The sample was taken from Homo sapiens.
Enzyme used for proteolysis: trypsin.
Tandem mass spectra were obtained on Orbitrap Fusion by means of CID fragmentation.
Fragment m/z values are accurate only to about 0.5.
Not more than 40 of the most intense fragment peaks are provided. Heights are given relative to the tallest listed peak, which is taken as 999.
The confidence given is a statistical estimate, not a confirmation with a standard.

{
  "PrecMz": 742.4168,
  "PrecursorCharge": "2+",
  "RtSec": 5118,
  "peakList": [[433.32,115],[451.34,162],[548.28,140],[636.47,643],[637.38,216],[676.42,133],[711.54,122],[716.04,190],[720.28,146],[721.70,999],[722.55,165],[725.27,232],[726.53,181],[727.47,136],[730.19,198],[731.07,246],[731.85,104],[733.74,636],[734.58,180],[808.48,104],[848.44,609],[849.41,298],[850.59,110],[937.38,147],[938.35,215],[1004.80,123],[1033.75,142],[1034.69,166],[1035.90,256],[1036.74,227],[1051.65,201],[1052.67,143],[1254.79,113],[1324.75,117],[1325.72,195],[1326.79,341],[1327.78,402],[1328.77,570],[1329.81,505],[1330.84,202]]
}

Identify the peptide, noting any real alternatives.
[TMTpro]-QGWGDGQK[TMTpro] [95%]

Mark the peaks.
y1 451.34 | y3 636.47 | y5 808.48 | y7 1051.65 | b1 433.32 | b3 676.42 | b5 848.44 | precursor-H2O²⁺ 733.74 | y3+i 637.38 | b5+i 849.41 | y7+i 1052.67

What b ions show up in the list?
b1, b3 and b5.

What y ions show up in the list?
y1, y3, y5 and y7.